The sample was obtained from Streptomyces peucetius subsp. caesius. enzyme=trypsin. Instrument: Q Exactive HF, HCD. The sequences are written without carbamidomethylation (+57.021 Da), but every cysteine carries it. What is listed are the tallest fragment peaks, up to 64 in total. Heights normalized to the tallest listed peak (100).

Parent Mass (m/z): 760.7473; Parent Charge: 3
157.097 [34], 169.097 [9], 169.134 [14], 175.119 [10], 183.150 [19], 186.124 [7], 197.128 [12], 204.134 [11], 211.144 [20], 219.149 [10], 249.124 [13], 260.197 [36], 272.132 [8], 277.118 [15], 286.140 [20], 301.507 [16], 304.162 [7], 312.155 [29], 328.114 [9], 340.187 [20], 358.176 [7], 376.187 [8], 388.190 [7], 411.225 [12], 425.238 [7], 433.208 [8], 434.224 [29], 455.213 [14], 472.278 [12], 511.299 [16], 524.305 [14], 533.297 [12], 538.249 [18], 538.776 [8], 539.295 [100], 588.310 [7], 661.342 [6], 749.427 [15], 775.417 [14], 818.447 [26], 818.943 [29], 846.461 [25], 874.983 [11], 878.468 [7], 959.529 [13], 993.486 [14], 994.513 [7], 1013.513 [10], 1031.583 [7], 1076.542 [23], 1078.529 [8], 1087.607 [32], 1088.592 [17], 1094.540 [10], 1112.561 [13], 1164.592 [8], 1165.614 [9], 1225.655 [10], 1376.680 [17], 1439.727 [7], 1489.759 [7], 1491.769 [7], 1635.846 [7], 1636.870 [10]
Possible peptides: {"RDPAVPIEDTVGALAELVTEGK": "90%"}
PTMs: none
Mass error: +8.4 ppm
Share of listed intensity explained: 41%
Observed mass: 2279.220 Da
Matched peaks: 186.124 is y2-H2O+ | 204.134 is y2+ | 272.132 is b2+ | 340.187 is internal-PIE | 434.224 is y4+ | 455.213 is internal-PIED | 511.299 is a5+ | 533.297 is y5+ | 538.776 is b10-H2O++ | 539.295 is b5+ | 588.310 is b11-H2O++ | 661.342 is b13++ | 749.427 is b7+ | 775.417 is y7+ | 846.461 is y8+ | 878.468 is b8+ | 959.529 is y9+ | 993.486 is b9+ | 1076.542 is b10-H2O+ | 1087.607 is y11+ | 1094.540 is b10+